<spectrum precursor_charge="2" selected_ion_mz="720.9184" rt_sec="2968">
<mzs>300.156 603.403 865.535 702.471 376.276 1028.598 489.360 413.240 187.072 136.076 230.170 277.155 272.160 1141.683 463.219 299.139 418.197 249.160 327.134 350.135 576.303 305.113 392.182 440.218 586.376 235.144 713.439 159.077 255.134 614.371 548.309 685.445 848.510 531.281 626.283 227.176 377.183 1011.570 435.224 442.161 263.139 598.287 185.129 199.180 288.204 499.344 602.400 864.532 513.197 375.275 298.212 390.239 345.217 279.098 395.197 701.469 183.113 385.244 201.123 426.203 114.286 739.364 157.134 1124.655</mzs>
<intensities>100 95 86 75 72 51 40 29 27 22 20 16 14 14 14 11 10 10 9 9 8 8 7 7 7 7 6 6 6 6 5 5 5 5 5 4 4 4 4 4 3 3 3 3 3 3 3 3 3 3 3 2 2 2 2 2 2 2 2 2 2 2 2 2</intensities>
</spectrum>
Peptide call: DAILYYVNLK(+229.16)
Match probability: 99%
PTMs: a TMT 6/10/11-plex tag on K10 | Monoisotopic mass: 1439.8227 Da | Bonds covered: 8 of 9 | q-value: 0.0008 | From protein: Alpha-1B-glycoprotein (A1bg, Q19LI2) | Organism: Mus musculus | Measured neutral mass: 1439.822 Da
Fragment ions: 300.16 b3 | 603.40 y3 | 865.54 y5 | 702.47 y4 | 376.28 y1 | 1028.60 y6 | 489.36 y2 | 413.24 b4 | 187.07 b2 | 136.08 imm(Y) | 230.17 intact tag | 277.16 LY internal | 272.16 a3 | 1141.68 y7 | 299.14 YY-CO internal | 249.16 LY-CO internal | 327.13 YY internal | 576.30 b5 | 440.22 LYY internal | 586.38 y3-NH3 | 235.14 YV-CO internal | 159.08 a2 | 548.31 a5 | 685.45 y4-NH3 | 848.51 y5-NH3 | 227.18 IL internal | 377.18 YVN internal | 1011.57 y6-NH3 | 263.14 YV internal | 185.13 AI internal | 199.18 IL-CO internal | 298.21 AIL internal | 390.24 ILY internal | 385.24 a4 | 426.20 YYV internal | 739.36 b6 | 157.13 AI-CO internal | 1124.66 y7-NH3

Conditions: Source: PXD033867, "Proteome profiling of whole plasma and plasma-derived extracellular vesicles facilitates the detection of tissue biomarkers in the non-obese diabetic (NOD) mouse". Species of origin: Mus musculus. Recorded for this sample: strain: NOD; fraction: HiRIEF fraction 02. The digest was prepared with trypsin. The measurements used Q Exactive HF as the mass spectrometer and HCD for fragmentation.